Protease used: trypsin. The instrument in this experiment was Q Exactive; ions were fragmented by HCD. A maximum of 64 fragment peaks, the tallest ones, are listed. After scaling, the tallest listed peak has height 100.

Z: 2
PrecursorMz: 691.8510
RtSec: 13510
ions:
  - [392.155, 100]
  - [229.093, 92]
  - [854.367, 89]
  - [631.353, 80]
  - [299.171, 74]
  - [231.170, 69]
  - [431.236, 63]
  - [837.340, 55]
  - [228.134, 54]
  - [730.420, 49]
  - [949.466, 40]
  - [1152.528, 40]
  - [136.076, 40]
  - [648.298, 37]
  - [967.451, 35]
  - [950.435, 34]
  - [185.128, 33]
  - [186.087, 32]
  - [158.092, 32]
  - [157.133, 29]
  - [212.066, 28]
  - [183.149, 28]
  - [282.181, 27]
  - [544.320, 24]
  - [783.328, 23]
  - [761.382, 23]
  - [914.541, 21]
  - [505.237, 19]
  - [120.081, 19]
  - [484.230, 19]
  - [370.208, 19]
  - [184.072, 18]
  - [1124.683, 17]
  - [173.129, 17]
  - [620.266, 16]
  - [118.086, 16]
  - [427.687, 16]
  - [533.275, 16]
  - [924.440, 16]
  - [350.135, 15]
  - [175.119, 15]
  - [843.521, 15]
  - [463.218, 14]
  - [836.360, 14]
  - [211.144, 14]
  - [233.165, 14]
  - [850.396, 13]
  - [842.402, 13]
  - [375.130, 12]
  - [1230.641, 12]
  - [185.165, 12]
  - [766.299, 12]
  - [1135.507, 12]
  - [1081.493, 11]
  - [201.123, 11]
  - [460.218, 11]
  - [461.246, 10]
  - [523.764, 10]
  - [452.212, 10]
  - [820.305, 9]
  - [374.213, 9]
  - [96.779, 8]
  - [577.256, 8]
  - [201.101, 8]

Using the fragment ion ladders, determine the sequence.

The neutral mass is 1381.687 Da for the 2+ precursor at m/z 691.8510.

Start at 1.007 (a proton) and follow the b series from the N-terminus:
b2 229.093: +228.086 = possibly M + P, or N + N (order not shown)
b3 392.155: +163.062 = Y
b4 505.237: +113.082 = L/I
b5 620.266: +115.029 = D
b6 783.328: +163.062 = Y
b7 854.367: +71.039 = A
b8 967.451: +113.084 = L/I
b9 1081.493: +114.042 = N
b10 1152.528: +71.035 = A
Spacing between the final b ion and MH+ minus water: 212.16 = possibly L/I + V (order not shown)

Result: [gap 228.086]YLDYALNA[gap 212.16], incomplete where a mass is shown. Each L may be isoleucine.

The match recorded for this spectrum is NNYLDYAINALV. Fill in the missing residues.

The gap of 228.086 is NN, calculated 228.086.
The gap of 212.16 is LV, calculated 212.152.
The whole peptide comes to 1381.688 Da, against 1381.687 measured.

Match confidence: 99%
Assigned peaks: 118.086 y1, 136.076 imm. Y, 157.133 internal-AI-CO, 158.092 internal-NA-CO, 185.128 internal-AI, 186.087 internal-NA, 201.101 a2, 212.066 b2-NH3, 228.134 internal-IN, 229.093 b2, 231.170 y2, 299.171 internal-AIN, 350.135 internal-DYA, 370.208 internal-AINA, 375.130 b3-NH3, 392.155 b3, 463.218 internal-LDYA, 505.237 b4, 620.266 b5, 766.299 b6-NH3, 783.328 b6, 836.360 b7-H2O, 837.340 b7-NH3, 854.367 b7, 967.451 b8, 1081.493 b9, 1135.507 b10-NH3, 1152.528 b10